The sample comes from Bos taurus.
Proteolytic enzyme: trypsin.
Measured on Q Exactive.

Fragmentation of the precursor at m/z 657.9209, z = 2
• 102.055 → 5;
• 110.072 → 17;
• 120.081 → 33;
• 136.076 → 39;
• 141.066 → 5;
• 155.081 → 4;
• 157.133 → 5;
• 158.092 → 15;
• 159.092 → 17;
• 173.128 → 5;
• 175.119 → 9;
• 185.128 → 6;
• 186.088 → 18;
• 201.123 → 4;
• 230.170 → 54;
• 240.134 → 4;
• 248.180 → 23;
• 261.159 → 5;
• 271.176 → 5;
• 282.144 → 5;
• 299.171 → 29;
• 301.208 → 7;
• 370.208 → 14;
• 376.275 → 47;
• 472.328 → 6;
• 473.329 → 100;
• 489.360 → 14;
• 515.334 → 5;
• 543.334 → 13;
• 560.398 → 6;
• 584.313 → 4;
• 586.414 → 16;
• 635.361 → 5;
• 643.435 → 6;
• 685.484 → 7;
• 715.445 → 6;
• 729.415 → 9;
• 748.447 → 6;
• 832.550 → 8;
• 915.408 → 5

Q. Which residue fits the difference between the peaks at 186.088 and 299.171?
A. gap=113.083; residue=leucine or isoleucine (L/I); residue mass=113.084

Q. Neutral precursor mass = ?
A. That works out to 1313.827 Da: (m/z − 1.00728) × 2.

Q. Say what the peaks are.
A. imm(F) (120.081); AL-CO internal (157.133); a2 (158.092); AL internal (185.128); b2 (186.088); tag ion (230.170); LF internal (261.159); a3 (271.176); b3-NH3 (282.144); b3 (299.171); b4 (370.208); y1 (376.275); y2 (473.329); y3 (586.414); y4 (685.484); y5 (832.550)

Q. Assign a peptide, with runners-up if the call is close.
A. NALALFVLPK(+229.16) [very strong, 99%]